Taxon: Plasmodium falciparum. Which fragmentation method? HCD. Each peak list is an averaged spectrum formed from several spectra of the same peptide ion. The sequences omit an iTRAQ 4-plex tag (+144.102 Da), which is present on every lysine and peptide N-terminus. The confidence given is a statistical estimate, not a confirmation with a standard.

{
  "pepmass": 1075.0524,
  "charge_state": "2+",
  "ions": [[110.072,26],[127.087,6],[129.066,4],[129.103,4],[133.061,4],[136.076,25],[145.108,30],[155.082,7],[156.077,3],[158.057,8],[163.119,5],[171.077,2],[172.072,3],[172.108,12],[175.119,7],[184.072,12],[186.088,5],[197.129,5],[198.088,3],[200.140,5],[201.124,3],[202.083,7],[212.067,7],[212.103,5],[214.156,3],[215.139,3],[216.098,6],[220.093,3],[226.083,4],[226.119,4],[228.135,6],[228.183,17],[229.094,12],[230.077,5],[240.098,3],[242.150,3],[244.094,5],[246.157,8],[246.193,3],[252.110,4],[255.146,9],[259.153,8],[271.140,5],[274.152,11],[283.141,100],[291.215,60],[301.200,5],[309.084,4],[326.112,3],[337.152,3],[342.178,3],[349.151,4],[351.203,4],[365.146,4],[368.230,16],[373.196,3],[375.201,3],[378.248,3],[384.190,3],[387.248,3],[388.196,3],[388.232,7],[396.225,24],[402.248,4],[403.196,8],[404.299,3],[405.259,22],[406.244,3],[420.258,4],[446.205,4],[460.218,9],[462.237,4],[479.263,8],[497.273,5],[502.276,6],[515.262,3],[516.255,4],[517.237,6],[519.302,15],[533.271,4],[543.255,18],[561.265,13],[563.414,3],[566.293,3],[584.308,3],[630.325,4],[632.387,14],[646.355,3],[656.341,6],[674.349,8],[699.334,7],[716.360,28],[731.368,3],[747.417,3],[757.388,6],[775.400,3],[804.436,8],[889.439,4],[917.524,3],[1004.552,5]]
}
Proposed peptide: EEGTLTNQQSLGDINNK - firm
Theoretical neutral mass: 2148.0902 Da | Matched intensity: 34% | Bonds covered: 15 of 16 | Order taken from the database: none
Fragment annotation:
whole tag	145.108
a1	246.157
b1	274.152
y1	291.215
int. INN	342.178
a2	375.201
y2-H2O	387.248
y2-NH3	388.232
b2	403.196
y2	405.259
b3	460.218
y3-NH3	502.276
y3	519.302
a4	533.271
b4-H2O	543.255
b4	561.265
y4	632.387
a5	646.355
b5-H2O	656.341
b5	674.349
y5	747.417
b6-H2O	757.388
b6	775.400
y6	804.436
b7	889.439
y7	917.524
y8	1004.552